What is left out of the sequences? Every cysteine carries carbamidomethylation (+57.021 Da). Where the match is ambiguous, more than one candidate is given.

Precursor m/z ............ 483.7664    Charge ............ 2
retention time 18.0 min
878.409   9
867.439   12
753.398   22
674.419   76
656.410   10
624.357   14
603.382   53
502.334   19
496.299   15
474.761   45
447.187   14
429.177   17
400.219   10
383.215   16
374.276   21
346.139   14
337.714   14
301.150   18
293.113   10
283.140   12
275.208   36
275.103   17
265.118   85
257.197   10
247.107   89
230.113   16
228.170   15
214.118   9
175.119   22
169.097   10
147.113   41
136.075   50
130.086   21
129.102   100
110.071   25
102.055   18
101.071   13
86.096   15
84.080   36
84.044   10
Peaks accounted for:
  147.11 y1 +K
  275.21 y2 +K
  374.28 y3 +V
  502.33 y4 +Q
  603.38 y5 +T
  674.42 y6 +A
  337.71 y6++
  293.11 b2 +EY
  129.10 y1-H2O
  130.09 y1-NH3
  257.20 y2-H2O
  656.41 y6-H2O
  275.10 b2-H2O
  346.14 b3-H2O
  447.19 b4-H2O
  102.06 a1
  265.12 a2
  474.76 precursor-H2O++
  228.17 int(VK)
  230.11 int(TQ)
  283.14 int(ATQ-H2O)
  301.15 int(ATQ)
  400.22 int(ATQV)
  84.04 imm. E-H2O
  84.08 imm. K-NH3
  101.07 imm. Q
  136.08 imm. Y
Proposed sequence: EYATQVKK
ID confidence: 0.99
Mass error: +0.1 ppm | Share of listed intensity explained: 74% | Bonds covered: 6 of 7

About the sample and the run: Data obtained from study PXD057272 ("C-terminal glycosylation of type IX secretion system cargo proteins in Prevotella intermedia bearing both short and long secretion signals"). The analysed material came from Prevotella intermedia ATCC 25611 = DSM 20706. Digestion protease: trypsin. These spectra were measured on Orbitrap Fusion Lumos.